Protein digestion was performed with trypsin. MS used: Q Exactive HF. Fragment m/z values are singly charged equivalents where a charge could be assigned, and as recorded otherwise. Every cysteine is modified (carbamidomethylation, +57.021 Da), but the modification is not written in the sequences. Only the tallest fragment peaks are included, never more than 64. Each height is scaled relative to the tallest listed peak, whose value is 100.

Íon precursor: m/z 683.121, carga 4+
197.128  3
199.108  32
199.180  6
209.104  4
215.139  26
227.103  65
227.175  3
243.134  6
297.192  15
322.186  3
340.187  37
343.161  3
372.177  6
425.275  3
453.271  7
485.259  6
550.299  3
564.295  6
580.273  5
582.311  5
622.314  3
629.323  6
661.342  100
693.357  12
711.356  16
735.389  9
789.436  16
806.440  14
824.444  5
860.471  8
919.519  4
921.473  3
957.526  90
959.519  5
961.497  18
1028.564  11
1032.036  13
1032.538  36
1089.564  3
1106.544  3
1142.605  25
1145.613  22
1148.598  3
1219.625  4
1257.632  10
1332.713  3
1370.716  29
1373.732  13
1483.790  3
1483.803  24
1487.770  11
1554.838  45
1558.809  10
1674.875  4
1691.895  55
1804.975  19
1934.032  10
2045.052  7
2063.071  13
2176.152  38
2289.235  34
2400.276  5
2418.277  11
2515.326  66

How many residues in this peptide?
Number of residues: 25.

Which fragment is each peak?
y6	661.342
y7 +K	789.436
y8 +A	860.471
y9 +P	957.526
y10 +A	1028.564
y11 +N	1142.605
y12 +D	1257.632
y12++	629.323
y13 +L	1370.716
y14 +I	1483.803
y15 +A	1554.838
y16 +H	1691.895
y17 +I	1804.975
y18 +E	1934.032
y19 +E	2063.071
y19++	1032.036
y20 +I	2176.152
y21 +I	2289.235
y22 +E	2418.277
y23 +P	2515.326
b2 +IT	215.139
y16-NH3	1674.875
y19-H2O	2045.052
y22-H2O	2400.276
b2-H2O	197.128
TP internal	199.108
II-CO internal	199.180
HA internal	209.104
PE internal	227.103
II internal	227.175
EI internal	243.134
PAK internal	297.192
IHA internal	322.186
PEI internal	340.187
LDN internal	343.161
IEE internal	372.177
PEII internal	453.271
EIIE internal	485.259
PEIIE internal	582.311
PEIIEE internal	711.356

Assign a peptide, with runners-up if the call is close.
ITPEIIEEIHAILDNAPAKPNAFGR - firm